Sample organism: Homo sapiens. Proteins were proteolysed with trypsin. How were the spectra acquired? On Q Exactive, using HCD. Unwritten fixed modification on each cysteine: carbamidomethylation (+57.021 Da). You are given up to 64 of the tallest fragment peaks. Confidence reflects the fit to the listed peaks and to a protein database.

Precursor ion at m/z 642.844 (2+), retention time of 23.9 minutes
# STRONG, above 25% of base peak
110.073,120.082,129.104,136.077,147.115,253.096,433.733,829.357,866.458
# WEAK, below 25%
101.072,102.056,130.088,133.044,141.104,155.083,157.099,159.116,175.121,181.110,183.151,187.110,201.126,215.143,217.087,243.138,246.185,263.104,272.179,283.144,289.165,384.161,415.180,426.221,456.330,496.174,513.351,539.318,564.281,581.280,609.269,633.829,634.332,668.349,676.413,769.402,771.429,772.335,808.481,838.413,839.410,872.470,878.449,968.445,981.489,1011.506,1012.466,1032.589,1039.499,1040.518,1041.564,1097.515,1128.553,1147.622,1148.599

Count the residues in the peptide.
Residues: 11.

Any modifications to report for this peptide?
The answer is no.

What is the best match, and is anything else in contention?
HDENLYGPIVK - confident

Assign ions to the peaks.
{"imm. H": 110.073, "y(1)-H2O+": 129.104, "y(1)+": 147.115, "imm. Y": 136.077, "b(7)+": 829.357, "b(2)+": 253.096, "y(1)-NH3+": 130.088, "y(2)+": 246.185, "y(10)+": 1147.622, "b(6)+": 772.335, "y(5)+": 513.351, "b(9)+": 1039.499, "b(5)+": 609.269, "y(9)+": 1032.589, "prec-NH3++": 634.332, "y(6)+": 676.413, "prec-H2O++": 633.829, "int(GP)": 155.083, "y(4)+": 456.330, "b(7)++": 415.180, "imm. E": 102.056, "a(9)+": 1011.506}

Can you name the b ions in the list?
b2, b5, b6, b7 and b9.

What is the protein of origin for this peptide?
Protein O-glucosyltransferase 2 (POGLUT2, Q6UW63), residues 342 to 352.